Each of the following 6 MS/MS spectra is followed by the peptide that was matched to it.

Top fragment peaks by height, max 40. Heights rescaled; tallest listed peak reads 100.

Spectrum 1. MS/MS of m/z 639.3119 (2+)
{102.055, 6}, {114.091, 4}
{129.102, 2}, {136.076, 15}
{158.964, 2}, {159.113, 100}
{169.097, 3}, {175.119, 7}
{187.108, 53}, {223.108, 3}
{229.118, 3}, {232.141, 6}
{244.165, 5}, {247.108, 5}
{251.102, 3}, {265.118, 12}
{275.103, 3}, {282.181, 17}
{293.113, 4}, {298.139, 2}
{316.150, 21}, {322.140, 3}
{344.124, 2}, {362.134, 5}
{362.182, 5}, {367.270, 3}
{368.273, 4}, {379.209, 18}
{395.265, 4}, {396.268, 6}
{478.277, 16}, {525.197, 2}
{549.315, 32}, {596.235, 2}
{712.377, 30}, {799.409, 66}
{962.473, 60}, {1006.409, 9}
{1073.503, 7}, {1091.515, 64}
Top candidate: SVEYSYAVFGR 99%
Elemental formula: C59H84N14O18
Mass error: +0.3 ppm
Intensity explained: 88%
Protein: DUF373 family protein (NVIE_017130, A0A060HR39)
Neutral mass: 1276.609 Da
Residues the ladder does not order: S1-V2
Matched peaks: 102.055: imm. E, 136.076: imm. Y, 159.113: a2, 169.097: b2-H2O, 175.119: y1, 187.108: b2, 223.108: int(YS-CO), 229.118: int(VE), 232.141: y2, 251.102: int(YS), 265.118: int(EY-CO), 275.103: int(EY-H2O), 293.113: int(EY), 298.139: b3-H2O, 316.150: b3, 322.140: int(SYA), 362.182: y3-NH3, 379.209: y3, 478.277: y4, 549.315: y5, 712.377: y6, 799.409: y7, 962.473: y8, 1073.503: y9-H2O, 1091.515: y9

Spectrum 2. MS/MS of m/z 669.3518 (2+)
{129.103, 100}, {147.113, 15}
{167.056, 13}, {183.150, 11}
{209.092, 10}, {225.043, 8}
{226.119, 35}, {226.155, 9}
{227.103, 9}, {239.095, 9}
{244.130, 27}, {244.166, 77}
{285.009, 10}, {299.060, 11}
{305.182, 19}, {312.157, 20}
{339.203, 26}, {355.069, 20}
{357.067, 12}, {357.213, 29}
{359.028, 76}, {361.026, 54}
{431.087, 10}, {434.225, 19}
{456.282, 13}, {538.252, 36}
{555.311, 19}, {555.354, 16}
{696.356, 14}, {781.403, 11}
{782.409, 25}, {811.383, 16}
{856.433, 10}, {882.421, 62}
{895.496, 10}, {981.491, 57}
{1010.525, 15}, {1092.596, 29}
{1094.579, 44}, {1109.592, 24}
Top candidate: DKLVADYVETGK 99%
Elemental formula: C59H96N14O21
Mass error: +1.2 ppm
Intensity explained: 47%
Protein: Thioredoxin domain-containing protein (NVIE_010760, A0A060HIE3)
Neutral mass: 1336.689 Da
Residues the ladder does not order: D1-K2, Y7-V8, T10-G11
Matched peaks: 129.103: y1-H2O, 147.113: y1, 226.119: b2-H2O, 227.103: b2-NH3, 244.130: b2, 305.182: y3, 339.203: b3-H2O, 357.213: b3, 434.225: y4, 456.282: b4, 696.356: y6, 811.383: y7, 882.421: y8, 981.491: y9, 1094.579: y10

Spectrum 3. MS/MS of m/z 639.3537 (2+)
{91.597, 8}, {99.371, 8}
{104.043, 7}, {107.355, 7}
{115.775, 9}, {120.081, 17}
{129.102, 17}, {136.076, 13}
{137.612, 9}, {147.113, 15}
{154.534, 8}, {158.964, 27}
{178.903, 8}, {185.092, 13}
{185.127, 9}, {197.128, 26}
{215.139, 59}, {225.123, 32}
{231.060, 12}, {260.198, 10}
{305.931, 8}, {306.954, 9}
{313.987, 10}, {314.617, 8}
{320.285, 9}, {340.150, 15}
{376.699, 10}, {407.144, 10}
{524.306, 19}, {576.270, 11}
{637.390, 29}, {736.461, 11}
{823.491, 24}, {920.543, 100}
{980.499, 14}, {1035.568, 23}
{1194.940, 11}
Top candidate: ELDPSVLTYIK 99%
Elemental formula: C59H96N12O19
Mass error: +1.1 ppm
Intensity explained: 60%
Protein: Probable cytosol aminopeptidase (pepA, A0A060HHF3)
Neutral mass: 1276.693 Da
Residues the ladder does not order: E1-L2, T8-Y9
Matched peaks: 129.102: y1-H2O, 136.076: imm. Y, 147.113: y1, 185.092: int(PS), 215.139: a2, 225.123: b2-H2O, 260.198: y2, 340.150: b3-H2O, 524.306: y4, 637.390: y5, 736.461: y6, 823.491: y7, 920.543: y8, 1035.568: y9

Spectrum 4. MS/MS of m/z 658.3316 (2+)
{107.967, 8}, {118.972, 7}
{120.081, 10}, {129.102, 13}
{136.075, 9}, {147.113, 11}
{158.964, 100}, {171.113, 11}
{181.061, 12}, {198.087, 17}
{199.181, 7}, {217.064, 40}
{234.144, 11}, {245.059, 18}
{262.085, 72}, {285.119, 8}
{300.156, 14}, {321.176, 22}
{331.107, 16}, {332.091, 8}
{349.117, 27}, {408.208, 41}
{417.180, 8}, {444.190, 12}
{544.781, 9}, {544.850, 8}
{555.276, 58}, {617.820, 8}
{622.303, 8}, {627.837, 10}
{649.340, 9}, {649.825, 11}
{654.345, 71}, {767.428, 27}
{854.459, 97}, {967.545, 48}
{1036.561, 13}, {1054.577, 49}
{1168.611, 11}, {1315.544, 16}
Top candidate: M[Oxidation]NSLSIVFSSSK 99%
Elemental formula: C56H94N14O20S
Mass error: -0.2 ppm
Intensity explained: 69%
Protein: Uncharacterized protein (NVIE_005370, A0A060HMD5)
Neutral mass: 1314.649 Da
Residues the ladder does not order: none
Matched peaks: 120.081: imm. F, 129.102: y1-H2O, 147.113: y1, 198.087: b2-CH4SO, 234.144: y2, 245.059: b2-NH3, 262.085: b2, 285.119: b3-CH4SO, 321.176: y3, 331.107: b3-H2O, 332.091: b3-NH3, 349.117: b3, 408.208: y4, 444.190: b4-H2O, 555.276: y5, 654.345: y6, 767.428: y7, 854.459: y8, 967.545: y9, 1036.561: y10-H2O, 1054.577: y10, 1168.611: y11

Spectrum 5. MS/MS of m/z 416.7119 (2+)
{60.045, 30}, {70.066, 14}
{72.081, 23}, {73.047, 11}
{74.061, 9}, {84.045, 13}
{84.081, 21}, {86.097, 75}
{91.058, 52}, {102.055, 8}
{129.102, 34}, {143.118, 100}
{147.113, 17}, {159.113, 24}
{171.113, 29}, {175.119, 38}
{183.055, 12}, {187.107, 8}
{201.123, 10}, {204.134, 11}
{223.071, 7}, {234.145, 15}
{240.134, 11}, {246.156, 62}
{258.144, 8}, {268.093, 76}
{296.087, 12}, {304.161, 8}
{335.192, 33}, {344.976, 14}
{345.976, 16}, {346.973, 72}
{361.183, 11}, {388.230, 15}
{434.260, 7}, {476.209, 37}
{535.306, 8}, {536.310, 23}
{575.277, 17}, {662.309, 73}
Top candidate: GLSVDDAR 99%
Elemental formula: C33H57N11O14
Mass error: +0.7 ppm
Intensity explained: 52%
Protein: Isopentenyl-diphosphate delta-isomerase (fni, A0A060HHI3)
Neutral mass: 831.409 Da
Residues the ladder does not order: G1-L2
Matched peaks: 60.045: imm. S, 72.081: imm. V, 86.097: imm. L/I, 143.118: a2, 159.113: int(SV-CO), 171.113: b2, 175.119: y1, 187.107: int(SV), 201.123: int(LS), 240.134: b3-H2O, 246.156: y2, 258.144: b3, 361.183: y3, 476.209: y4, 575.277: y5, 662.309: y6

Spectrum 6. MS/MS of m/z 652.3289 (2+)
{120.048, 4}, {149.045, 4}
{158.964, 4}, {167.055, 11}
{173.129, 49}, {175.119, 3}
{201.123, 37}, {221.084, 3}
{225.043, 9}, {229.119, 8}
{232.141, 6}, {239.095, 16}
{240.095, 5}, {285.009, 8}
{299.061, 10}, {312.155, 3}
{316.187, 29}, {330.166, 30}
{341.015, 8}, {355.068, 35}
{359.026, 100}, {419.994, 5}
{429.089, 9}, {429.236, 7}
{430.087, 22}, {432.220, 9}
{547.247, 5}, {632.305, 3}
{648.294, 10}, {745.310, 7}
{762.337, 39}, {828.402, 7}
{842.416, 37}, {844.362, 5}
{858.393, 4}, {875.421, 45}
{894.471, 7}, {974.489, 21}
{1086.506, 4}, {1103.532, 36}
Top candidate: TVEVLNTDAEGR 99%
Elemental formula: C53H90N16O22
Mass error: +1.3 ppm
Intensity explained: 48%
Protein: Probable cytosol aminopeptidase (pepA, A0A060HHF3)
Neutral mass: 1302.643 Da
Residues the ladder does not order: T1-V2, A9-E10
Matched peaks: 173.129: a2, 175.119: y1, 201.123: b2, 229.119: int(VE), 232.141: y2, 312.155: b3-H2O, 330.166: b3, 429.236: b4, 432.220: y4, 547.247: y5, 648.294: y6, 745.310: y7-NH3, 762.337: y7, 858.393: y8-NH3, 875.421: y8, 974.489: y9, 1086.506: y10-NH3, 1103.532: y10

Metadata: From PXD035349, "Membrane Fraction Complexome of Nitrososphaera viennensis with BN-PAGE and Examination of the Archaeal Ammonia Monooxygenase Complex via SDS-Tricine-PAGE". The analysed material came from Nitrososphaera viennensis EN76. Membrane fractions were isolated by ultracentrifugation, solubilised with DDM and separated by 3-12% BN-PAGE or 15% SDS-Tricine-PAGE. Gel bands were reduced, alkylated and digested with trypsin, chymotrypsin or GluC, then desalted on C18 StageTips. Analysis by nanoLC-MS/MS on a Q Exactive HF-X with HCD. The protease here was trypsin. Charge deconvolution was applied to those fragments whose charge was readable.